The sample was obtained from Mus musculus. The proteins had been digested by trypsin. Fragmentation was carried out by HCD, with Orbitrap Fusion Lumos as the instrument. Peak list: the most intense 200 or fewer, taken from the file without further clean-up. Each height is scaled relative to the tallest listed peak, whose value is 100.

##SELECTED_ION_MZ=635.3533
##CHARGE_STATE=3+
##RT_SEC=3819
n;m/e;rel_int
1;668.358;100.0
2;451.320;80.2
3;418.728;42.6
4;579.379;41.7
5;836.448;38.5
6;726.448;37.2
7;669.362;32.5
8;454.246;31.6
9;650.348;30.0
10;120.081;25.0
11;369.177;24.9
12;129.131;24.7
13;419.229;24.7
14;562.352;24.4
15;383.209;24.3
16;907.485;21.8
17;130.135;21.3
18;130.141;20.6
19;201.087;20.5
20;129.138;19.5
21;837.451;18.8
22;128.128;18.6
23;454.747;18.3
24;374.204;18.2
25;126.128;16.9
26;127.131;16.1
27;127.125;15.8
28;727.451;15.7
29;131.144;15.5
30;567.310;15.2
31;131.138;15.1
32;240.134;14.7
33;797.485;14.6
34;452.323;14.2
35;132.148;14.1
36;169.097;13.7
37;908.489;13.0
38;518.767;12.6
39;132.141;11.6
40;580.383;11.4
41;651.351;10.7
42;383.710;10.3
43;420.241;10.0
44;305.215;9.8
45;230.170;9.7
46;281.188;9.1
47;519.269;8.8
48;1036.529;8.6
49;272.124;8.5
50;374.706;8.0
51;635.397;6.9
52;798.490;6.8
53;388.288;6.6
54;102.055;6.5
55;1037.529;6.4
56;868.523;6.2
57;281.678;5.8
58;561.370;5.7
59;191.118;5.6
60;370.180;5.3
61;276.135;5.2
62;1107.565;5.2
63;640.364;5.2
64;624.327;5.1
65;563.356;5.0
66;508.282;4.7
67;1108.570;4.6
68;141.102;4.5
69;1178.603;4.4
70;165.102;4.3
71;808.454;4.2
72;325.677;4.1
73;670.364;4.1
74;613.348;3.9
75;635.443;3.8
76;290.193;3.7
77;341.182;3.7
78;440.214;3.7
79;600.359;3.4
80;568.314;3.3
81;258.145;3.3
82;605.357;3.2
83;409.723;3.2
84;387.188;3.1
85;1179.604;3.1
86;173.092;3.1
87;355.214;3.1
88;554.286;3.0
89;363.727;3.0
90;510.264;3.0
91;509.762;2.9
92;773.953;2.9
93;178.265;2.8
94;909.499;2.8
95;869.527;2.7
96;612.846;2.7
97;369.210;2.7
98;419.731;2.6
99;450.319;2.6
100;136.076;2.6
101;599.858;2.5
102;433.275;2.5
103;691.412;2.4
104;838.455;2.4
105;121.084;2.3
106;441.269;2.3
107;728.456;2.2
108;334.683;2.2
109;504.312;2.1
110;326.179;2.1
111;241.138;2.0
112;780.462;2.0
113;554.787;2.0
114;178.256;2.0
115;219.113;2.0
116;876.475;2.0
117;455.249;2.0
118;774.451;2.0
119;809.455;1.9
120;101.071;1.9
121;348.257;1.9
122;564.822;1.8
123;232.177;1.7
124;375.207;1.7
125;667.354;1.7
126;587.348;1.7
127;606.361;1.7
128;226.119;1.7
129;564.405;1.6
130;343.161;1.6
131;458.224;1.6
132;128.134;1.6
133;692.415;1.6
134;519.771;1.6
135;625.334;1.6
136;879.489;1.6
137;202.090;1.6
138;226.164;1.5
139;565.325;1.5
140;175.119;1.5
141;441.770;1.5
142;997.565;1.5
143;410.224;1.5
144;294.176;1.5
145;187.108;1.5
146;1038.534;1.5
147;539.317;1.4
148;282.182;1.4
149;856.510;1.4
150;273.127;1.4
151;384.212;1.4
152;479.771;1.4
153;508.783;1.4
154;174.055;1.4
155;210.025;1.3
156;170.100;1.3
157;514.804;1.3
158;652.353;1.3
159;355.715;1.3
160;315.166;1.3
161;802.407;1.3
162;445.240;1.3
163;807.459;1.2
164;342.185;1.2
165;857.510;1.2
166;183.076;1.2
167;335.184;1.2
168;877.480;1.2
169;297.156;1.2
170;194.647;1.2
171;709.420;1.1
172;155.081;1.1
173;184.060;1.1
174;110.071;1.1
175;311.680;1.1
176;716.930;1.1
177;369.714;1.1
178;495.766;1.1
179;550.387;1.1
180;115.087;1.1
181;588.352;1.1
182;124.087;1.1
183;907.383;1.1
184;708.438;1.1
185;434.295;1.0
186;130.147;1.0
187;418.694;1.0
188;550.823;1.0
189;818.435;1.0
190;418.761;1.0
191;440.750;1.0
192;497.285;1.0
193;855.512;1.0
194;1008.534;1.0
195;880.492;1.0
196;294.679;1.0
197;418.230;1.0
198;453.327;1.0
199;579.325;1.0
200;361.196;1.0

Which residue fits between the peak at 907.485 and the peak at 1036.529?
That is a gap of 129.044, so it matches glutamine (Q) with deamidation (residue mass 129.043).

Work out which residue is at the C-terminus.
Residue: lysine (K).

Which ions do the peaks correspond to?
668.358: b3
451.320: y1
579.379: y2
836.448: b5
726.448: y3
669.362: b3 M+1
650.348: b3-H2O
120.081: imm F
369.177: internal PAAQ[Deamidated]
129.131: reporter ion
562.352: y2-NH3
907.485: b6
130.135: reporter ion
130.141: reporter ion
201.087: internal AQ[Deamidated]
129.138: reporter ion
837.451: b5 M+1
128.128: reporter ion
126.128: reporter ion
127.131: reporter ion
127.125: reporter ion
727.451: y3 M+1
131.144: reporter ion
567.310: b2
131.138: reporter ion
240.134: internal PAA
797.485: y4
452.323: y1 M+1
132.148: reporter ion
169.097: internal PA
908.489: b6 M+1
132.141: reporter ion
580.383: y2 M+1
651.351: b3-H2O M+1
420.241: b1
305.215: tag ion
1036.529: b7
272.124: internal AAQ[Deamidated]
798.490: y4 M+1
1037.529: b7 M+1
868.523: y5
281.678: y2-NH3++
561.370: y2-H2O
191.118: internal AF-CO
370.180: internal PAAQ[Deamidated] M+1
276.135: internal FQ
1107.565: b8
640.364: a3
563.356: y2-NH3 M+1
1108.570: b8 M+1
141.102: internal PA-CO
1178.603: b9
808.454: a5
670.364: b3 M+2
290.193: y2++
341.182: internal TPAA
440.214: internal PAAQ[Deamidated]A
568.314: b2 M+1
1179.604: b9 M+1
173.092: internal AQ[Deamidated]-CO
355.214: y3-NH3++
363.727: y3++
909.499: b6 M+2
869.527: y5 M+1
838.455: b5 M+2
121.084: imm F M+1
728.456: y3 M+2
241.138: internal PAA M+1
780.462: y4-NH3
219.113: internal AF
809.455: a5 M+1
101.071: imm Q
343.161: internal AAQ[Deamidated]A
128.134: reporter ion
879.489: a6
202.090: internal AQ[Deamidated] M+1
226.164: y1++
997.565: y6
1038.534: b7 M+2
539.317: a2
282.182: y2-NH3++ M+1
273.127: internal AAQ[Deamidated] M+1
170.100: internal PA M+1
652.353: b3-H2O M+2
355.715: y3-NH3++ M+1
342.185: internal TPAA M+1
709.420: y3-NH3
708.438: y3-H2O
434.295: y1-NH3
130.147: reporter ion
818.435: b5-H2O
1008.534: a7
880.492: a6 M+1
453.327: y1 M+2

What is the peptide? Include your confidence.
[TMTpro]-DFTPAAQ[Deamidated]AAFQK[TMTpro]
Match probability: 99%
Next best: none

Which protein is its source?
Hemoglobin subunit beta-2 (Hbb-b2, P02089), residues 122 to 133; number of other genes with the same peptide: 5.

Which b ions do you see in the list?
b1, b2, b3, b5, b6, b7, b8 and b9.

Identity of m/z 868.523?
The ion y5 accounts for m/z 868.523: the last 5 residues (AAFQK), charge 1+.

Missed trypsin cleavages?
It has none.